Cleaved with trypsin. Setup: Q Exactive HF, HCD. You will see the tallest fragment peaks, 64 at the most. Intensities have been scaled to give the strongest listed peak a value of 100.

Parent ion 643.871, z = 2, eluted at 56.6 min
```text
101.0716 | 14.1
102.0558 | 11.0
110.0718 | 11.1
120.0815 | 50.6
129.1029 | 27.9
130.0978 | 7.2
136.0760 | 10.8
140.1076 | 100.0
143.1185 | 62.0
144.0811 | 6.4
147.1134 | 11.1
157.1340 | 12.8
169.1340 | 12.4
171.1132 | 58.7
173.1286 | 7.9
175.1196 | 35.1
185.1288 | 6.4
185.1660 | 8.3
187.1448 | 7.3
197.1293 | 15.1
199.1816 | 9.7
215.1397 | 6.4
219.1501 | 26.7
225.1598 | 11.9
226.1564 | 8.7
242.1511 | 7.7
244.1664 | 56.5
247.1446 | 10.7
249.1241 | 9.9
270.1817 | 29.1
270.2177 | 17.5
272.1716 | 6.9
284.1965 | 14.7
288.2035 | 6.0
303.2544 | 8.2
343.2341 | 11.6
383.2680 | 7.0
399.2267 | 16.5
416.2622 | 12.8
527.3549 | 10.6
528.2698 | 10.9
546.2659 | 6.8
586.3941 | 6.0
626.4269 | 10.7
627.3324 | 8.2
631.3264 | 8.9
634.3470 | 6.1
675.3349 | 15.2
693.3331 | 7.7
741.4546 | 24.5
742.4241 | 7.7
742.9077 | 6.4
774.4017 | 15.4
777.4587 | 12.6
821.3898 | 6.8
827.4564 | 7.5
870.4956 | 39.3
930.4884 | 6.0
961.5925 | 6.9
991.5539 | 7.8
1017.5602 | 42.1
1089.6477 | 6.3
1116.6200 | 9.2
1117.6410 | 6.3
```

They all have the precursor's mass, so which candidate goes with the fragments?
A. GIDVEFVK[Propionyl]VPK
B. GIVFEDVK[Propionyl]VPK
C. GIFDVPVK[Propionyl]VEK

B; GIVFEDVK[Propionyl]VPK.

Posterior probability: 0.90
Annotation: a2 (143.1185), b2 (171.1132), y2 (244.1664), immonium F (120.0815), y8 (1017.5602), y7 (870.4956), b3 (270.1817), y1-H2O (129.1029), y6 (741.4546), internal DVK[Propionyl] (399.2267), y3 (343.2341), y1 (147.1134), immonium E (102.0558), internal EDVK[Propionyl] (528.2698), y5 (626.4269), y4 (527.3549), y9 (1116.6200), y2-H2O (226.1564), internal VK[Propionyl]V (383.2680)